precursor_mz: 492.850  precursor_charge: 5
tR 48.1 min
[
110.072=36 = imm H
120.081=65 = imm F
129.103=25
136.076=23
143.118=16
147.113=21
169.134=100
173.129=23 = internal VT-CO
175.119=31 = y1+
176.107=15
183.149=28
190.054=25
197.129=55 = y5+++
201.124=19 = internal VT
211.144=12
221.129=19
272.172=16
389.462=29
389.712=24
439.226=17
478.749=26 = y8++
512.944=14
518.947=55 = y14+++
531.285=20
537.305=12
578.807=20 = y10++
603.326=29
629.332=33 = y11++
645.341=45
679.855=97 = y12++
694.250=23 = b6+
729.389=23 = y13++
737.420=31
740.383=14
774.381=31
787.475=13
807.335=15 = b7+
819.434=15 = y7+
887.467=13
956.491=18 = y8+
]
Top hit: GC[+57.0215]FQ[+0.9840]AEIVPVTTTVHDDKGTKR [0.99]
Mods: carbamidomethylation on C2 and deamidation on Q4; Elemental formula: C105H170N30O36S; Bond coverage: 11 of 21; Precursor neutral mass: 2459.214 Da

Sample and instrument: Source organism: Homo sapiens. Sample details: material: kidney tissue; method: LC-MS/MS, Q Exactive HF. Digestion: trypsin. Method used for fragmentation: HCD.